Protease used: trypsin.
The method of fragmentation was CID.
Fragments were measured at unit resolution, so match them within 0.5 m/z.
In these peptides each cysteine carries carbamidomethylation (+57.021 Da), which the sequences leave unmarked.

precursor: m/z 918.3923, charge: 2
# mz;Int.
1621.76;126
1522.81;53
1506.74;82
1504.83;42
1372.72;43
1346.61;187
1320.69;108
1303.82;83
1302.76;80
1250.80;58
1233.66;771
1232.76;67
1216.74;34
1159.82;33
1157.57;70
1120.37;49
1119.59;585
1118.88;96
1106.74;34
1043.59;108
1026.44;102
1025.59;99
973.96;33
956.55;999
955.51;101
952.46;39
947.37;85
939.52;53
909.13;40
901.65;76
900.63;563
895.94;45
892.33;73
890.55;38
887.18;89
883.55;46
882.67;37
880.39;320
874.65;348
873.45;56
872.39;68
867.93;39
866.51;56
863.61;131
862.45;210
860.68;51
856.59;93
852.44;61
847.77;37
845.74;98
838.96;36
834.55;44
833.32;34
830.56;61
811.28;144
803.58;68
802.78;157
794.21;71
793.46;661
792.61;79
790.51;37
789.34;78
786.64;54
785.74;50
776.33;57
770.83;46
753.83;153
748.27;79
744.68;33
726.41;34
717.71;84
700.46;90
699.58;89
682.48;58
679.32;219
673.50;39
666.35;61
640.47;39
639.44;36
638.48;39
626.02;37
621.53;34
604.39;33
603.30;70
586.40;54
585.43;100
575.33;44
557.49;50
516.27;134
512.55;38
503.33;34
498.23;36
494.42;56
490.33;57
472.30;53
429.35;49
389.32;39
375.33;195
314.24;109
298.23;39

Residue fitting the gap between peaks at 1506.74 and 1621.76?
The spacing comes out at 115.02. That corresponds to aspartate (D), residue mass 115.03.

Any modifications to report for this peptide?
The answer is yes: a heavy SILAC label on R14.

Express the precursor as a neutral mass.
Neutral mass: 1834.770 Da; formula: (m/z − 1.00728) × 2.

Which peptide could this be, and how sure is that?
TIDCLNYYNYSDER[Label:13C(6)15N(4)]
Assignment confidence: 0.99

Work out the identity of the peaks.
314.24 (y2) | 429.35 (y3) | 472.30 (b4-H2O) | 490.33 (b4) | 516.27 (y4) | 575.33 (a5) | 585.43 (b5-H2O) | 603.30 (b5) | 604.39 (b5 iso1) | 679.32 (y5) | 700.46 (b6-NH3) | 753.83 (y11++) | 776.33 (y6-NH3) | 793.46 (y6) | 862.45 (b7-H2O) | 863.61 (b7-H2O iso1) | 867.93 (y13++) | 880.39 (b7) | 939.52 (y7-NH3) | 956.55 (y7) | 1025.59 (b8-H2O) | 1026.44 (b8-NH3) | 1043.59 (b8) | 1119.59 (y8) | 1157.57 (b9) | 1233.66 (y9) | 1320.69 (b10) | 1346.61 (y10) | 1506.74 (y11) | 1522.81 (b12) | 1621.76 (y12)

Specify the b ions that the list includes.
b4, b5, b7, b8, b9, b10 and b12.

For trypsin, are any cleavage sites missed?
None present.